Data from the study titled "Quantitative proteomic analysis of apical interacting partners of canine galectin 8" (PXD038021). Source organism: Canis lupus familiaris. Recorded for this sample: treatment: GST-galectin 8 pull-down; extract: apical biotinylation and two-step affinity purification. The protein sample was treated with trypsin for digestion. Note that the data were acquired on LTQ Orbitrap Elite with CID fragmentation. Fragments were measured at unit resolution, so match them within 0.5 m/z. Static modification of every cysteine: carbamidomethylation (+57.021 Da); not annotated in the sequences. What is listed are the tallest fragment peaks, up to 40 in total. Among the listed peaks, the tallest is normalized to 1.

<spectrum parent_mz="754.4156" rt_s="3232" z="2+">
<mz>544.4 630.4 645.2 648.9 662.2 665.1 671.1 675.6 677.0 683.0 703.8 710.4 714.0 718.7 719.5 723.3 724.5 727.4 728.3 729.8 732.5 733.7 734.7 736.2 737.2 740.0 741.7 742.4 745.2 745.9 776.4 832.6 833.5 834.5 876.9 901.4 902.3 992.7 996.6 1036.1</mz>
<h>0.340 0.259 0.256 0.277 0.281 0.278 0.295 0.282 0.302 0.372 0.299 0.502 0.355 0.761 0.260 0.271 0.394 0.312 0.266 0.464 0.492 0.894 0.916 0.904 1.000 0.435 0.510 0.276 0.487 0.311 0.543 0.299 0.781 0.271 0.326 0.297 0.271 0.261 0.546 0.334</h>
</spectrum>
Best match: ALLITYGPYAVNGR
Conf.: high
Monoisotopic mass: 1506.8195 Da; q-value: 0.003; Taxon: Canis lupus; Measured neutral mass: 1506.817 Da; Residues whose order the peaks leave open: A1-T5, P8-Y9, A10-R14
Matched peaks: 776.4 -> y_7, 833.5 -> y_8, 996.6 -> y_9, 675.6 -> b_6, 732.5 -> b_7, 992.7 -> b_9, 745.2 -> p-18^2+, 834.5 -> y_8 13C